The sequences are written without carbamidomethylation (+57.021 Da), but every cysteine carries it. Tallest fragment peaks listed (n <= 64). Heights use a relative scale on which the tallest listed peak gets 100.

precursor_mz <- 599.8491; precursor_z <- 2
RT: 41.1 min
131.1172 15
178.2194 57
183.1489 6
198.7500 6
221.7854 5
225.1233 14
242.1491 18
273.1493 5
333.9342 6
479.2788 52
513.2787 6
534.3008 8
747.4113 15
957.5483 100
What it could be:
  IQPLAK[GG]ATSR (confidence 60%)
Identified fragments: 225.1233 = b2-NH3, 242.1491 = b2, 479.2788 = y8 2+, 534.3008 = y9-H2O 2+, 747.4113 = y6, 957.5483 = y8

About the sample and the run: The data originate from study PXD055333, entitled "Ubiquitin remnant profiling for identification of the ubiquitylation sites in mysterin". The sample originates from Homo sapiens. The sample: strain: HEK293T; material: cells; genotype: mysterin RING finger mutant (H4014N) overexpression; extract: K-ε-GG ubiquitin remnant peptide enrichment. The digesting enzyme was trypsin. Data were collected with HCD fragmentation on Orbitrap Fusion Lumos.